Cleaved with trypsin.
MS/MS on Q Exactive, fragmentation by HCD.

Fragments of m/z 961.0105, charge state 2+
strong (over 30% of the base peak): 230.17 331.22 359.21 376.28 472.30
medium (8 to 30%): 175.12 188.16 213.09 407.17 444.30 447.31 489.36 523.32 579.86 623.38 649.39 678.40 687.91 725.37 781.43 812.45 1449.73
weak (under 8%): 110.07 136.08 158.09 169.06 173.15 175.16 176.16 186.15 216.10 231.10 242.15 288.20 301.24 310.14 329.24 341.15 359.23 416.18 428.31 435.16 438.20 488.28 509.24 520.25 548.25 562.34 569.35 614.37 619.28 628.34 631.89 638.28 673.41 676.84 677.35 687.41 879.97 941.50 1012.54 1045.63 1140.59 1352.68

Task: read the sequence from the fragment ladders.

With a charge of 2+, the precursor at m/z 961.0105 amounts to 1920.006 Da as a neutral molecule.

The y series is read from the C-terminus and starts from water plus a proton (19.018):
y1 376.28: +357.26 = K(+229.16)
y2 489.36: +113.08 = L/I
y3 649.39: +160.03 = C(+57.02)
y4 812.45: +163.06 = Y
y5 941.50: +129.05 = possibly E
y6 1012.54: +71.04 = A
y7 1140.59: +128.05 = Q
y9 1352.68: +212.09 = a gap, perhaps D + P
y10 1449.73: +97.05 = P
Interval from the last y ion to the full peptide (MH+): 471.28 = a gap, perhaps E + L/I, or N + Q, after taking off the terminal +229.16

For the b series, read from the N-terminus and start from a proton (1.007):
b1 359.21: +358.20 = E with the terminal +229.16
b2 472.30: +113.09 = L/I
b3 569.35: +97.05 = P
b5 781.43: +212.08 = a gap, perhaps D + P

Together the steps give (+229.16)-ELP(212.08 Da)QA(129.05 Da)YC(+57.02)LK(+229.16), with each open stretch written as its mass. Each L may be isoleucine.

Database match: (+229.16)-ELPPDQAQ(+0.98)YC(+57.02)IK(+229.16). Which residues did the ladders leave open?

212.08 = PD (calculated 212.080)
129.05 = Q(+0.98) (calculated 129.043)
Its calculated mass is 1920.007 Da, and the precursor gives 1920.006.

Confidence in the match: 99%
Fragment assignments: 136.08 immonium Y, 213.09 internal-PD, 230.17 whole tag, 310.14 internal-PPD, 331.22 a1, 341.15 internal-PDQ, 359.21 b1, 376.28 y1, 438.20 internal-PPDQ, 444.30 a2, 472.30 b2, 489.36 y2, 509.24 internal-PPDQA, 569.35 b3, 638.28 internal-PPDQAQ(+0.98), 649.39 y3, 676.84 y9(2+), 725.37 y10(2+), 781.43 b5, 812.45 y4, 941.50 y5, 1012.54 y6, 1140.59 y7, 1352.68 y9, 1449.73 y10